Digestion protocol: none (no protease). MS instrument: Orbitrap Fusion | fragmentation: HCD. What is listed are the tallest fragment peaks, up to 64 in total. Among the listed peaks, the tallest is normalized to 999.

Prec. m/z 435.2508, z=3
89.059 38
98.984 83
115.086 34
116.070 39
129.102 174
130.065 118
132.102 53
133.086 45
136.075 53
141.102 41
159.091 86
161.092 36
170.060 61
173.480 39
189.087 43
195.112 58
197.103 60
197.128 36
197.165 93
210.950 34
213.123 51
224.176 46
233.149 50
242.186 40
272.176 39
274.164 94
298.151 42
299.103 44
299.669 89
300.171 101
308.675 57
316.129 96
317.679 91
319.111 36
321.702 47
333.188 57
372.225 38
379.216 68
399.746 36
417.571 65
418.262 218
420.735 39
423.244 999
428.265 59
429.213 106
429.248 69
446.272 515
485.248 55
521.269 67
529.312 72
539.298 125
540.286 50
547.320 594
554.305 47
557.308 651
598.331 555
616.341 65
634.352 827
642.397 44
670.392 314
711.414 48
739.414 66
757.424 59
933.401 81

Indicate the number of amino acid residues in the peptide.
Number of residues: 11.

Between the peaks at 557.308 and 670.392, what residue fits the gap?
For a gap of 113.084, the match is leucine or isoleucine (L/I), with residue mass 113.084.

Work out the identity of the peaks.
y1 at 132.102, y2 at 233.149, y4 at 446.272, y5 at 547.320, y5^2 at 274.164, y6 at 634.352, y6^2 at 317.679, b2 at 242.186, b3 at 428.265, b4 at 557.308, b5 at 670.392, b6 at 757.424, b6^2 at 379.216, y3-17 at 372.225, y5-18 at 529.312, y6-18 at 616.341, y6-18^2 at 308.675, b2-18 at 224.176, b4-18 at 539.298, b4-17 at 540.286, b6-18 at 739.414, b7-18^2 at 420.735, a5 at 642.397, parent-18^3 at 429.248, int(ST-28) at 161.092, int(ST) at 189.087, int(LW-28) at 272.176, int(LW) at 300.171, int(WE) at 316.129, int(LWE) at 429.213, imm. W at 159.091

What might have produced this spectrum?
KLWEISTGRTL (confidence 0.99)

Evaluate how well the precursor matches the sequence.
Referenced to the computed m/z of 435.2505, the error is +0.8 ppm.

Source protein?
Cleavage stimulation factor subunit 1 (CSTF1, Q05048), residues 331 to 341.

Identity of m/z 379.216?
Identity of m/z 379.216: b6^2 - the first 6 residues (KLWEIS), charge 2+.

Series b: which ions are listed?
b2, b3, b4, b5 and b6.